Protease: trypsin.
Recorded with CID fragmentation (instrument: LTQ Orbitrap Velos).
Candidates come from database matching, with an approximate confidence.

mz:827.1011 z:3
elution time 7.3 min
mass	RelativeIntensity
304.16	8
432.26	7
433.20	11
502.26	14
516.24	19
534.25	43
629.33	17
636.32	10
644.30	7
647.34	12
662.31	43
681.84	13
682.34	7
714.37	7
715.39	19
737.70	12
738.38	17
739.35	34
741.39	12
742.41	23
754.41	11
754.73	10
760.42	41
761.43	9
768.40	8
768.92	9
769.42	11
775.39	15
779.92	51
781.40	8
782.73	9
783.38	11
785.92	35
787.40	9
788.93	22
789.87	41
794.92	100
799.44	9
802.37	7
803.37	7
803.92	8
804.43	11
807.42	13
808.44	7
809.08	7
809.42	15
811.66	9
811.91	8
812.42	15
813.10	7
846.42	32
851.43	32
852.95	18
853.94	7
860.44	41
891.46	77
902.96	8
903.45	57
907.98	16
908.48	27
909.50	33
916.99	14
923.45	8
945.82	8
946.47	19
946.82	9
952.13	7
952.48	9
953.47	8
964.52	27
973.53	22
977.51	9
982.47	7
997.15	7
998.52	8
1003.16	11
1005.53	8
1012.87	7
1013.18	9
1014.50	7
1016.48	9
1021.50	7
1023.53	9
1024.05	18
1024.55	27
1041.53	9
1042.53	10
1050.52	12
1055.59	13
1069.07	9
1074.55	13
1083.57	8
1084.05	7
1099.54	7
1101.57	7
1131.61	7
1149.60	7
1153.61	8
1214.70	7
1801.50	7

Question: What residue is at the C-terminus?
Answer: That is arginine (R).

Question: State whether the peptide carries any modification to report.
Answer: No, there is none to report.

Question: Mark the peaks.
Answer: y2 at 304.16 | y3 at 433.20 | b5-H2O at 516.24 | b5 at 534.25 | b6-H2O at 629.33 | y5-H2O at 644.30 | b6 at 647.34 | y5 at 662.31 | b7-H2O at 742.41 | b7 at 760.42 | y6 at 775.39 | y14-H2O++ at 785.92 | y14++ at 794.92 | y15-H2O++ at 851.43 | y15++ at 860.44 | b8 at 891.46 | y8 at 903.45 | y16-H2O++ at 907.98 | y16-NH3++ at 908.48 | y16++ at 916.99 | y17-H2O++ at 964.52 | y17++ at 973.53 | y9 at 1050.52 | y19-H2O++ at 1074.55 | y19++ at 1083.57 | y20-NH3++ at 1131.61

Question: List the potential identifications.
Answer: EAIGYLLMPLLNTFAGIQTEER (98%)

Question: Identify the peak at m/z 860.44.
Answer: mz=860.44; ion=y15++; description=the last 15 residues (MPLLNTFAGIQTEER), charge 2+

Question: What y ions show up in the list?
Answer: y2, y3, y5, y6, y8, y9, y14, y15, y16, y17 and y19.